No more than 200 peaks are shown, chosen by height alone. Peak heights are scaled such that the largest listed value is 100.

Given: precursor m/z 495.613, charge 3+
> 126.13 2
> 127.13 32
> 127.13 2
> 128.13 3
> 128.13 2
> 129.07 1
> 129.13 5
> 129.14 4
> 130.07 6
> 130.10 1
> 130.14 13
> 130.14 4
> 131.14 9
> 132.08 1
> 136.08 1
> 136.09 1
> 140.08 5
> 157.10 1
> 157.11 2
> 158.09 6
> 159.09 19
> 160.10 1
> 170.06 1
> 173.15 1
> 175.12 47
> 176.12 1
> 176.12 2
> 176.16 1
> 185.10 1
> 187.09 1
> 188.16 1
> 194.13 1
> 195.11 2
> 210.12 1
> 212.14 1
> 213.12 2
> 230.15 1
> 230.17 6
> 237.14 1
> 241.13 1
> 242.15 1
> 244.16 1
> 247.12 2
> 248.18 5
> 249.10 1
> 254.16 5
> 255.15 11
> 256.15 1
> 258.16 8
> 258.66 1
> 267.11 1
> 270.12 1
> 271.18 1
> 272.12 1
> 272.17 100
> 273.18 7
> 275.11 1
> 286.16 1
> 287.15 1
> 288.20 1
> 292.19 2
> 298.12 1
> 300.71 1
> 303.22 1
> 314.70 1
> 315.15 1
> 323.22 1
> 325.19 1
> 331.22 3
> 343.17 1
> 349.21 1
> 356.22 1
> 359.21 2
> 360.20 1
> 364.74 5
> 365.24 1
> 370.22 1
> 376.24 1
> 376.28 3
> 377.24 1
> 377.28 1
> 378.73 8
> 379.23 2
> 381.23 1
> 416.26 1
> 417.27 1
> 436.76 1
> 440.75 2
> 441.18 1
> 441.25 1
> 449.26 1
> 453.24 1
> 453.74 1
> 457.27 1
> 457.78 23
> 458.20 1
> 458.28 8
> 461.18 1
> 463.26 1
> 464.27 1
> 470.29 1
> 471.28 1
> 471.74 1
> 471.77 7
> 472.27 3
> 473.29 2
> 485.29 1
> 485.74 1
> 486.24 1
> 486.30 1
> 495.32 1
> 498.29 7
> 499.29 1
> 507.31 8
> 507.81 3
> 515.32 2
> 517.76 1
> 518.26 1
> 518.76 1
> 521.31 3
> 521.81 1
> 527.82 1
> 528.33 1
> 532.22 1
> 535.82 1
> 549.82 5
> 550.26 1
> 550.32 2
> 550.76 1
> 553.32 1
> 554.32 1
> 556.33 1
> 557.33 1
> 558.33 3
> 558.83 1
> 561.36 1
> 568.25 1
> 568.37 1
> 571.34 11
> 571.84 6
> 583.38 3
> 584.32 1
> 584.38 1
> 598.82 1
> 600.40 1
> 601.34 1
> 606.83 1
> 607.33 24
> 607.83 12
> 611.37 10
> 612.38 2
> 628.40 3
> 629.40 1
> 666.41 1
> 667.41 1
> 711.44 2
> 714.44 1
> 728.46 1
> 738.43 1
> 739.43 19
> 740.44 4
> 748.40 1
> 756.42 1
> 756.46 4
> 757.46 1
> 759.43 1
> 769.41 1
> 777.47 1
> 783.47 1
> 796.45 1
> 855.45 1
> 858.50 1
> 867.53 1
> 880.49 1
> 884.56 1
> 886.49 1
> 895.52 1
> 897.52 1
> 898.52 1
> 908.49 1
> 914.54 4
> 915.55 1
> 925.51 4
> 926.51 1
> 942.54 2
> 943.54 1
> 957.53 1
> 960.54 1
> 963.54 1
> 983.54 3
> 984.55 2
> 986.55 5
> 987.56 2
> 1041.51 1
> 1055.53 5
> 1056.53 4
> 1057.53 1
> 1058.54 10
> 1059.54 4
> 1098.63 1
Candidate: (tmt)-ERIQWVGDPR
Est. probability: 99%
Molecular formula: C63[13C]4H106N19[15N]O18; Calculated monoisotopic mass: 1483.8099 Da; Intensity explained: 66%; Backbone bonds with an ion: 9 of 9; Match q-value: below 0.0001; Protein match: Myelin protein P0 (Mpz, P27573); Taxon: Mus musculus
Fragment annotation: y1 = 175.12; y2 = 272.17; b1 = 359.21; b2 = 515.32; b2++ = 258.16; b3 = 628.40; b3++ = 314.70; b4 = 756.46; b4++ = 378.73; b5 = 942.54; b5++ = 471.77; b6++ = 521.31; b7 = 1098.63; b7++ = 549.82; b8++ = 607.33; y1-H2O = 157.11; y1-NH3 = 158.09; y2-H2O = 254.16; y2-NH3 = 255.15; b2-NH3 = 498.29; b3-NH3 = 611.37; b4-NH3 = 739.43; b4-NH3++ = 370.22; b5-NH3 = 925.51; b5-NH3++ = 463.26; b8-NH3++ = 598.82; a1 = 331.22; a3 = 600.40; a4 = 728.46; a5 = 914.54; int VG = 157.10; int IQ = 242.15; int VGD = 272.12; int WV = 286.16; int QW-CO = 287.15; int QW = 315.15; int WVGD = 458.20; imm. W = 159.09; cleaved tag = 230.17; reporter ion = 126.13; reporter ion = 127.13; reporter ion = 127.13; reporter ion = 128.13; reporter ion = 128.13; reporter ion = 129.13; reporter ion = 129.14; reporter ion = 130.14; reporter ion = 130.14; reporter ion = 131.14; imm. W M+1 = 160.10; y1 M+1 = 176.12; y2-NH3 M+1 = 256.15; b2++ M+1 = 258.66; y2 M+1 = 273.18; b4++ M+1 = 379.23; b5++ M+1 = 472.27; b2-NH3 M+1 = 499.29; b6++ M+1 = 521.81; b7++ M+1 = 550.32; b8++ M+1 = 607.83; b3-NH3 M+1 = 612.38; b3 M+1 = 629.40; b4-NH3 M+1 = 740.44; b4 M+1 = 757.46; a5 M+1 = 915.55; b5-NH3 M+1 = 926.51; b5 M+1 = 943.54
Another precursor seems to contribute: (tmt)-TPGAM(ox)EHELVLHQLR (4+, m/z 494.77): y2 = 288.20; y3 = 416.26; b3 = 485.29; y4 = 553.32; b4 = 556.33; y5 = 666.41

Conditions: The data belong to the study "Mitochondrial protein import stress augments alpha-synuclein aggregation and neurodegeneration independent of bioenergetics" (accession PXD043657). Species sampled: Mus musculus. Sample details: material: spinal cord, Triton X-100 insoluble fraction; extract: 0.5% Triton X-100 insoluble fraction. Enzymatic digestion was performed using trypsin. Instrument for these spectra: Orbitrap Fusion Lumos.